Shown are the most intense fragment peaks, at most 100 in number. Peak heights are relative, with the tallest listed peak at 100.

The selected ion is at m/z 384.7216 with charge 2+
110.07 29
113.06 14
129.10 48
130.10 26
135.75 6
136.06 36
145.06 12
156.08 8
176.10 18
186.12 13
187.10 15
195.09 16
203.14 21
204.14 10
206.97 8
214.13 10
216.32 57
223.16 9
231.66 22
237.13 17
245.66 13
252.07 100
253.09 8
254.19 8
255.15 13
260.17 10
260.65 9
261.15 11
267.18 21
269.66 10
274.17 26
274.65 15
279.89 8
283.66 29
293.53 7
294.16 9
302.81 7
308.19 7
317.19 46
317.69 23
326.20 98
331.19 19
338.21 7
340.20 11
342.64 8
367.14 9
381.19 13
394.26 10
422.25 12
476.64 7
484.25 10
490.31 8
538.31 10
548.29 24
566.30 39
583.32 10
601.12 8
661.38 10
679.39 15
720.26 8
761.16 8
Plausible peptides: {"GKVHGSLA": "very likely"}
Calculated monoisotopic mass: 767.4290 Da
Error: -0.4 ppm
Intensity explained: 29%
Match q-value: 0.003
Protein's organism: Arabidopsis thaliana
Precursor neutral mass: 767.429 Da
Termini: one end was not made by the enzyme
Stretches of unproven order: G1-K2, G5-S6
Peaks accounted for:
- imm H, 110.07
- b2, 186.12
- y2, 203.14
- b3-H2O, 267.18
- b6-H2O++, 274.65
- b6++, 283.66
- int. VHG, 294.16
- b7-H2O++, 331.19
- b7++, 340.20
- int. VHGS, 381.19
- a4, 394.26
- b4, 422.25
- y5, 484.25
- a6, 538.31
- b6-H2O, 548.29
- b6, 566.30
- y6, 583.32
- b7-H2O, 661.38
- b7, 679.39

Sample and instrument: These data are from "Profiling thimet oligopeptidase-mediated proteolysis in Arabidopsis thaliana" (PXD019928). Sample origin: Arabidopsis thaliana. Conditions of this sample: strain: Col-0; material: leaf (rosette); time: 6 weeks; extract: TCA/acetone extract, SCX peptide enrichment. The sample was digested using trypsin. The experiment used Q Exactive HF-X as its mass spectrometer.